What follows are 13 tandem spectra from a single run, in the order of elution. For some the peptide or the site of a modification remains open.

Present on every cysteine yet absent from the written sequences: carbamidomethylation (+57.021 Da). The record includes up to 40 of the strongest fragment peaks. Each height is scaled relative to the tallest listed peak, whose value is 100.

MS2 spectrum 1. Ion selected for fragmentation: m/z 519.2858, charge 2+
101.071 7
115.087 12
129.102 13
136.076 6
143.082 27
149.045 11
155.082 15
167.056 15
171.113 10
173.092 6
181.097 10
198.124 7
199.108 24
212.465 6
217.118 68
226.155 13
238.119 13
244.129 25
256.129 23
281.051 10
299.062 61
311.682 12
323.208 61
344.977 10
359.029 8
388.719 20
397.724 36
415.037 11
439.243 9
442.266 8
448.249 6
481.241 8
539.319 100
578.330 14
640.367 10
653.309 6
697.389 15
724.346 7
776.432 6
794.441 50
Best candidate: AATPGTPPKPT (prob. 0.99)
Modifications: none
Elemental formula: C46H76N12O15
Share of listed intensity explained: 75%
Backbone bonds with an ion: 7 of 10
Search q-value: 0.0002
Termini: one end was not made by the enzyme
Assignments: 217.118 (y2), 442.266 (y4), 539.319 (y5), 640.367 (y6), 697.389 (y7), 794.441 (y8), 397.724 (y8++), 448.249 (y9++), 143.082 (b2), 244.129 (b3), 199.108 (y2-H2O), 311.682 (y6-H2O++), 776.432 (y8-H2O), 388.719 (y8-H2O++), 439.243 (y9-H2O++), 481.241 (b6-H2O), 115.087 (a2), 155.082 (internal PG), 173.092 (internal AT), 226.155 (internal PK), 238.119 (internal TPG-H2O), 256.129 (internal TPG), 323.208 (internal PPK), 578.330 (internal PGTPPK)

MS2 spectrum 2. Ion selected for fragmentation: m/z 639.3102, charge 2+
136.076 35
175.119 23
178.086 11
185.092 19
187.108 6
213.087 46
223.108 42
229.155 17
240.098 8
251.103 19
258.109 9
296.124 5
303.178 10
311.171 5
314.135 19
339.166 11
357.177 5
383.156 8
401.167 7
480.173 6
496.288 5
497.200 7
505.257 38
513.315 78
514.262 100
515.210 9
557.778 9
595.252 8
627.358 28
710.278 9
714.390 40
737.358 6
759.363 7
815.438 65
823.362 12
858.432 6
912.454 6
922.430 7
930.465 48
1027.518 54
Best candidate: YSPDTSNPIQR (prob. 0.99)
Modifications: none
Elemental formula: C54H84N16O20
Share of listed intensity explained: 83%
Backbone bonds with an ion: 9 of 10
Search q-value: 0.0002
Termini: one end was not made by the enzyme
Assignments: 175.119 (y1), 303.178 (y2), 513.315 (y4), 627.358 (y5), 714.390 (y6), 815.438 (y7), 930.465 (y8), 1027.518 (y9), 514.262 (y9++), 557.778 (y10++), 251.103 (b2), 496.288 (y4-NH3), 912.454 (y8-H2O), 505.257 (y9-H2O++), 223.108 (a2), 185.092 (internal SP), 213.087 (internal PD), 296.124 (internal PDT-H2O), 314.135 (internal PDT), 401.167 (internal SPDT), 515.210 (internal PDTSN), 136.076 (imm Y)

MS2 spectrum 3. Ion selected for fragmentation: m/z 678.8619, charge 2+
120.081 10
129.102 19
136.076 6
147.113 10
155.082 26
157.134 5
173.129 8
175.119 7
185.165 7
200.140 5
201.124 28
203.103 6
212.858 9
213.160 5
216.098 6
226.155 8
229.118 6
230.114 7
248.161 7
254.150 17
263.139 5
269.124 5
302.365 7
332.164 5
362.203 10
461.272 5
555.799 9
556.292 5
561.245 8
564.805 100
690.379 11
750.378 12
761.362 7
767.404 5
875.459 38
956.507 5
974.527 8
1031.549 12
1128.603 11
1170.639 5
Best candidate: DLPGVGQTQVNTK (prob. 0.99)
Modifications: none
Elemental formula: C57H97N17O21
Share of listed intensity explained: 73%
Backbone bonds with an ion: 9 of 12
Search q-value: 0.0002
Termini: one end was not made by the enzyme
Assignments: 147.113 (y1), 248.161 (y2), 362.203 (y3), 461.272 (y4), 690.379 (y6), 875.459 (y8), 974.527 (y9), 1031.549 (y10), 1128.603 (y11), 564.805 (y11++), 229.118 (b2), 129.102 (y1-H2O), 555.799 (y11-H2O++), 556.292 (y11-NH3++), 750.378 (b8-H2O), 201.124 (a2), 155.082 (internal PG), 216.098 (internal NT), 230.114 (internal QT), 254.150 (internal PGV)

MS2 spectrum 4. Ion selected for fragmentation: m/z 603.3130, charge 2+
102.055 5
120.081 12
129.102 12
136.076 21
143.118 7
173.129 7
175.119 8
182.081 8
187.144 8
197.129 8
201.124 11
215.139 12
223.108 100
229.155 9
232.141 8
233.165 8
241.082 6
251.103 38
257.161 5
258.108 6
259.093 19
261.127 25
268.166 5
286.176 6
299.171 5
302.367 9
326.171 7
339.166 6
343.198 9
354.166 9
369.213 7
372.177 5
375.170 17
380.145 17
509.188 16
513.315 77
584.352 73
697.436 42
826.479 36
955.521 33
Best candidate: SYEQ[Deamidated]IAPAIGR (prob. 0.99)
Modifications: deamidation on Q4
Elemental formula: C53H84N14O18
Share of listed intensity explained: 72%
Backbone bonds with an ion: 7 of 10
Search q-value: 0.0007
Assignments: 175.119 (y1), 232.141 (y2), 513.315 (y5), 257.161 (y5++), 584.352 (y6), 697.436 (y7), 826.479 (y8), 955.521 (y9), 251.103 (b2), 380.145 (b3), 509.188 (b4), 223.108 (a2), 241.082 (internal EQ[Deamidated]-H2O), 259.093 (internal EQ[Deamidated]), 354.166 (internal EQ[Deamidated]I-H2O), 372.177 (internal EQ[Deamidated]I), 102.055 (imm E), 136.076 (imm Y)

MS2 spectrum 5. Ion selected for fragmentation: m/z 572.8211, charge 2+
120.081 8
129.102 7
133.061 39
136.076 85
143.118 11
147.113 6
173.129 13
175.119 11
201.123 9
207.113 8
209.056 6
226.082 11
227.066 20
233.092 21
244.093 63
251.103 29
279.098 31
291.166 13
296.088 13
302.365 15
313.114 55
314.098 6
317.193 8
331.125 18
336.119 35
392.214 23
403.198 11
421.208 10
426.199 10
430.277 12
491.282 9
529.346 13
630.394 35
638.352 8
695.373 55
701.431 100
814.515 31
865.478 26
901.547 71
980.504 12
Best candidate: DQSIATVIAAR (prob. 0.99)
Modifications: none
Elemental formula: C48H85N15O17
Share of listed intensity explained: 50%
Backbone bonds with an ion: 8 of 10
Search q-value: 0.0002
Termini: one end was not made by the enzyme
Assignments: 175.119 (y1), 317.193 (y3), 430.277 (y4), 529.346 (y5), 630.394 (y6), 701.431 (y7), 814.515 (y8), 901.547 (y9), 244.093 (b2), 331.125 (b3), 226.082 (b2-H2O), 227.066 (b2-NH3), 313.114 (b3-H2O), 314.098 (b3-NH3), 426.199 (b4-H2O), 173.129 (internal SI-CO), 201.123 (internal SI)

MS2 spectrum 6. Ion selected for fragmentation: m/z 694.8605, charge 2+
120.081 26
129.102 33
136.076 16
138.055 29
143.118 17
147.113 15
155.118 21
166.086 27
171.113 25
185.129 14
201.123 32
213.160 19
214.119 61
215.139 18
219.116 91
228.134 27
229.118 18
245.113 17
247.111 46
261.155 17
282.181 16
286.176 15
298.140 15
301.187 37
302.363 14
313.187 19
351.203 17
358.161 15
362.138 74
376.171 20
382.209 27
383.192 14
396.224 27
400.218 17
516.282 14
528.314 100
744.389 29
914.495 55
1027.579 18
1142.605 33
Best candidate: M[Oxidation]VDLGLSEPGLNK (prob. 0.99)
Modifications: oxidation on M1
Elemental formula: C59H101N15O21S
Share of listed intensity explained: 59%
Backbone bonds with an ion: 7 of 12
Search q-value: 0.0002
Termini: one end was not made by the enzyme
Assignments: 147.113 (y1), 261.155 (y2), 528.314 (y5), 744.389 (y7), 914.495 (y9), 1027.579 (y10), 1142.605 (y11), 247.111 (b2), 362.138 (b3), 129.102 (y1-H2O), 298.140 (b3-CH4SO), 219.116 (a2), 143.118 (internal LG-CO), 171.113 (internal LG), 201.123 (internal LS), 228.134 (internal LN), 229.118 (internal DL), 382.209 (internal PGLN)

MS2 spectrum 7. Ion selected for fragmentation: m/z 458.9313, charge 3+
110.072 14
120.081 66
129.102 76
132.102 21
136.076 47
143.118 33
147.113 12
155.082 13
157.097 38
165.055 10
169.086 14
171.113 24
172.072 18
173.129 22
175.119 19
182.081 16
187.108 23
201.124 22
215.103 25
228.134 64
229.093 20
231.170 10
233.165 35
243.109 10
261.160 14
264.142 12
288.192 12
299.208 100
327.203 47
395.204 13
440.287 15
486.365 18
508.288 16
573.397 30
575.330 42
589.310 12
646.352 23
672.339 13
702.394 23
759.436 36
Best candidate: LFAGGGIIN[Deamidated]EVKR (prob. 0.55)
Assignments: 175.119 (y1), 646.352 (y5), 759.436 (y6), 261.160 (b2), 233.165 (a2), 120.081 (imm F)

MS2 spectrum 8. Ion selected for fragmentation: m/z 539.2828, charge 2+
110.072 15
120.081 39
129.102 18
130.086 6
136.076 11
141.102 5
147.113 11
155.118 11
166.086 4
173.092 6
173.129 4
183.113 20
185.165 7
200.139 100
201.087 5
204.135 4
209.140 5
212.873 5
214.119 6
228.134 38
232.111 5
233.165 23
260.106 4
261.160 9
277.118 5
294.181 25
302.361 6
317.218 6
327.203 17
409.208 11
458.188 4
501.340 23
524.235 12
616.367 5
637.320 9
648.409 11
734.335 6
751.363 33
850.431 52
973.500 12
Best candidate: NLVNLDDFK (prob. 0.99)
Modifications: none
Elemental formula: C48H76N12O16
Share of listed intensity explained: 65%
Backbone bonds with an ion: 7 of 8
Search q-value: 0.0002
Termini: one end was not made by the enzyme
Assignments: 147.113 (y1), 294.181 (y2), 409.208 (y3), 524.235 (y4), 637.320 (y5), 751.363 (y6), 850.431 (y7), 228.134 (b2), 327.203 (b3), 129.102 (y1-H2O), 130.086 (y1-NH3), 734.335 (y6-NH3), 200.139 (a2), 214.119 (internal VN), 458.188 (internal NLDD), 120.081 (imm F)

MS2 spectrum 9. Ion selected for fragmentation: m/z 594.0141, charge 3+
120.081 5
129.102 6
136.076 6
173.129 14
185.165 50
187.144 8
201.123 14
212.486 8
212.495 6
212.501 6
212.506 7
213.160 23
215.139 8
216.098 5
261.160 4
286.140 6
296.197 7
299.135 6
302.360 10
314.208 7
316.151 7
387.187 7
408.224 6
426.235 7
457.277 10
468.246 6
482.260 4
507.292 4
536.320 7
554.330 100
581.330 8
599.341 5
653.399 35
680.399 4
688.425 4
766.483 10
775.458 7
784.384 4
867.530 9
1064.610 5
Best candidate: LVTVDAVSQTIVPPNVK (prob. 0.99)
Modifications: none
Elemental formula: C80H138N20O25
Share of listed intensity explained: 77%
Backbone bonds with an ion: 8 of 16
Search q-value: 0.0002
Termini: one end was not made by the enzyme
Assignments: 457.277 (y4), 554.330 (y5), 653.399 (y6), 766.483 (y7), 867.530 (y8), 213.160 (b2), 314.208 (b3), 599.341 (b6), 129.102 (y1-H2O), 1064.610 (y10-H2O), 296.197 (b3-H2O), 581.330 (b6-H2O), 680.399 (b7-H2O), 185.165 (a2), 173.129 (internal VT-CO), 187.144 (internal TI-CO), 201.123 (internal VT), 215.139 (internal TI), 216.098 (internal SQ), 286.140 (internal VDA), 316.151 (internal TVD), 387.187 (internal TVDA), 408.224 (internal VPPN)

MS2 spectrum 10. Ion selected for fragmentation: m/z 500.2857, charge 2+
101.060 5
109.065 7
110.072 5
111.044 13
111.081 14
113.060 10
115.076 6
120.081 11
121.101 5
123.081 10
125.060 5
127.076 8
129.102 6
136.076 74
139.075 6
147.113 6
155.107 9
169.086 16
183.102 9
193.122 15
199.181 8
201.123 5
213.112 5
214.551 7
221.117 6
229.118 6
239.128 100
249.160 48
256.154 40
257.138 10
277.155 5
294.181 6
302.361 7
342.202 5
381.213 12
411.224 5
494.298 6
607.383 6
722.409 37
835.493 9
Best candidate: YIDLLSFK with an M+1 precursor (prob. 0.99)
Modifications: none
Elemental formula: C49H75N9O13
Share of listed intensity explained: 40%
Backbone bonds with an ion: 7 of 7
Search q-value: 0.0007
Assignments: 147.113 (y1), 294.181 (y2), 381.213 (y3), 494.298 (y4), 607.383 (y5), 722.409 (y6), 835.493 (y7), 277.155 (b2), 129.102 (y1-H2O), 249.160 (a2), 342.202 (internal IDL), 120.081 (imm F), 136.076 (imm Y)

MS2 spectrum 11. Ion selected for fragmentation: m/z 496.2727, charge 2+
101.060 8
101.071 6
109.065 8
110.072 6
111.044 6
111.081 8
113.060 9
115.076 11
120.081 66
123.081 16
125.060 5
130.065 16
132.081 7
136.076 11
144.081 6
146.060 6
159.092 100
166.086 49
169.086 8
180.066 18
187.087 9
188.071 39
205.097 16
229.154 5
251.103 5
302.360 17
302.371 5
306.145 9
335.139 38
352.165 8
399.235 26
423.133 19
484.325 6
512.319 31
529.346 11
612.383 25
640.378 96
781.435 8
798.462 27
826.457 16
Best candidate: RIEIQWF (prob. 0.90)
Modifications: none
Elemental formula: C48H70N12O11
Share of listed intensity explained: 58%
Backbone bonds with an ion: 4 of 6
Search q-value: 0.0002
Termini: one end was not made by the enzyme
Assignments: 166.086 (y1), 352.165 (y2), 399.235 (b3), 512.319 (b4), 640.378 (b5), 826.457 (b6), 484.325 (a4), 612.383 (a5), 798.462 (a6), 101.071 (imm Q), 120.081 (imm F), 159.092 (imm W)

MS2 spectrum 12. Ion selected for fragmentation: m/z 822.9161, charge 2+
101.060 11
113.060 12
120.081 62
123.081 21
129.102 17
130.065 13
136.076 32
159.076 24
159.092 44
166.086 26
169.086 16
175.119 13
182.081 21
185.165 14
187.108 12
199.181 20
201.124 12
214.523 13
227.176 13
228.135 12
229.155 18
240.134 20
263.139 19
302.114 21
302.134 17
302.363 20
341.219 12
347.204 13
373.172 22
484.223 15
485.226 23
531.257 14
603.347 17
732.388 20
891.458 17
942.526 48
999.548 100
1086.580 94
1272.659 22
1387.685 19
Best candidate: ASVDWSGPIEE[Methyl]LTAR (prob. 0.85)
Modifications: methylation on E11
Elemental formula: C72H113N19O25
Share of listed intensity explained: 53%
Backbone bonds with an ion: 10 of 14
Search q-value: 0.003
Assignments: 175.119 (y1), 347.204 (y3), 603.347 (y5), 732.388 (y6), 942.526 (y8), 999.548 (y9), 1086.580 (y10), 1272.659 (y11), 1387.685 (y12), 159.076 (b2), 373.172 (b4), 240.134 (b3-H2O), 187.108 (internal SV), 302.114 (internal DW), 302.134 (internal SVD), 159.092 (imm W)

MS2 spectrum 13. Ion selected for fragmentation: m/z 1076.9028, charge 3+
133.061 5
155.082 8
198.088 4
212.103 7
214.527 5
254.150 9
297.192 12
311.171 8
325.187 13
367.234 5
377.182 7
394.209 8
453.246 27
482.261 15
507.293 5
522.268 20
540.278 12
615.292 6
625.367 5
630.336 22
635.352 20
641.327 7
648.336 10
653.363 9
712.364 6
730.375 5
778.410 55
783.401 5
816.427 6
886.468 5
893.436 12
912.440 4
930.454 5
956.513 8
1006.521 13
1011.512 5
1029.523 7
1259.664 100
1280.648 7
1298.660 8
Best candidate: GATTGSIAAAEVSTVPGGIQSIPGVLDPTAQYAK with an M+1 precursor (prob. 0.60)
Assignments: 778.410 (y7), 893.436 (y8), 1006.521 (y9), 1259.664 (y12), 630.336 (y12++), 956.513 (y19++), 730.375 (b9), 930.454 (b11), 1029.523 (b12), 212.103 (b3-H2O), 641.327 (b8-H2O), 712.364 (b9-H2O), 783.401 (b10-H2O), 912.440 (b11-H2O), 1011.512 (b12-H2O), 1298.660 (b15-H2O), 155.082 (internal PG), 254.150 (internal VPG), 311.171 (internal VPGG), 325.187 (internal PGGI), 367.234 (internal IPGV), 453.246 (internal PGGIQ), 482.261 (internal PGVLD), 540.278 (internal PGGIQS)

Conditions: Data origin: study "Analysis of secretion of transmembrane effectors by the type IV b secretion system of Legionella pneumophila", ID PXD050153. The sample was taken from Legionella pneumophila. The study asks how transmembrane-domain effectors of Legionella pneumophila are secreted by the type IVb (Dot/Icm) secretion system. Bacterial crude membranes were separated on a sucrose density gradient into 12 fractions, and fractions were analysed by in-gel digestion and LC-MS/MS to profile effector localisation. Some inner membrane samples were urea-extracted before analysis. Protein cleavage by trypsin. These are HCD spectra acquired on Q Exactive.